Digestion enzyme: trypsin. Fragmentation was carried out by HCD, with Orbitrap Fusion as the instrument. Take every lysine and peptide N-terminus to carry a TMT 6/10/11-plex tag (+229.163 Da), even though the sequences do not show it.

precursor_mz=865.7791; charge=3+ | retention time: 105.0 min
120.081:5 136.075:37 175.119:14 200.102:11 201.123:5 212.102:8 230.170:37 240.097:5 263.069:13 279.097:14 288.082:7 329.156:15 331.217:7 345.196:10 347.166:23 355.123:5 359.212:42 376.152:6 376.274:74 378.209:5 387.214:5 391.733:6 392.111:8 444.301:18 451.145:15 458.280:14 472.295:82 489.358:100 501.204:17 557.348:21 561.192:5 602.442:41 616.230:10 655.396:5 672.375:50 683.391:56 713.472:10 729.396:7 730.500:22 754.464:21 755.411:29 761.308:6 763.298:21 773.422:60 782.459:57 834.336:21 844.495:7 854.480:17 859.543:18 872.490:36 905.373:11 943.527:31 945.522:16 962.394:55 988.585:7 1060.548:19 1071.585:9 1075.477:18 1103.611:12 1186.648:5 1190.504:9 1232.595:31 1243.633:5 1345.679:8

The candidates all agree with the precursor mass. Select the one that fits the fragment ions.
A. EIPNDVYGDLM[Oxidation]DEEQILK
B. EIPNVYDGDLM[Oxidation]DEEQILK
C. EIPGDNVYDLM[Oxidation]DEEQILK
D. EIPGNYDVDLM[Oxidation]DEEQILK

Option B. The number of matched b and y ions is 13 for A, 15 for B, 11 for C and 11 for D.

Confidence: 99%
Peaks accounted for:
489.358: y(2)
472.295: b(2)
376.274: y(1)
782.459: b(5)
683.391: b(4)
359.212: b(1)
602.442: y(3)
136.075: Imm-Y
230.170: tag ion
1232.595: b(9)
730.500: y(4)
754.464: a(5)
1060.548: b(7)
444.301: a(2)
859.543: y(5)
945.522: b(6)
451.145: YDGD internal
279.097: YD internal
263.069: M[Oxidation]D internal
1103.611: y(7)
713.472: y(4)-NH3
392.111: M[Oxidation]DE internal
212.102: PN internal
1345.679: b(10)
288.082: DGD internal
988.585: y(6)
331.217: a(1)
376.152: DLM[Oxidation] internal
1186.648: y(8)-CH4SO
655.396: a(4)